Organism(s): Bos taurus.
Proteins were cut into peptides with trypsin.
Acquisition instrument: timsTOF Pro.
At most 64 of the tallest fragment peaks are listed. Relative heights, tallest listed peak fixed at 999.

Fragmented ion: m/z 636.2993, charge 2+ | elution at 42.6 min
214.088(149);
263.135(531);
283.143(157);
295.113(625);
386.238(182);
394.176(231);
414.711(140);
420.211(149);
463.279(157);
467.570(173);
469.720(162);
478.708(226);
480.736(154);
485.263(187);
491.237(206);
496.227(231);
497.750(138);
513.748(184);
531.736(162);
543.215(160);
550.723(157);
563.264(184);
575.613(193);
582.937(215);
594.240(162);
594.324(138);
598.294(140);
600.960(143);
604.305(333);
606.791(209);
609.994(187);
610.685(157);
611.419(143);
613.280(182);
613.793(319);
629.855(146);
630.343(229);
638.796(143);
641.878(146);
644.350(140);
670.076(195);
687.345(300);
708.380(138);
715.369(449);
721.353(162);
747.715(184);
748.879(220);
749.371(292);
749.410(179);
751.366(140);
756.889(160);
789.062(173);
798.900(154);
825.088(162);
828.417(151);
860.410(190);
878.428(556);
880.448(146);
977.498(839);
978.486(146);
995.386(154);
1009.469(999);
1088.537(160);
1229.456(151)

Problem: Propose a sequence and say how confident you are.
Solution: FM[Oxidation]VEATKDAPF - firm

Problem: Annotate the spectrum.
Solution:
263.135,y2
295.113,b2
394.176,b3
469.720,b8^2
480.736,y9-NH3^2
496.227,b9-H2O^2
604.305,p-CH4SO^2
860.410,y8-H2O
878.428,y8
977.498,y9
1009.469,b9

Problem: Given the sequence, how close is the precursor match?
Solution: By calculation the m/z is 636.3025, which means an error of -5.0 ppm.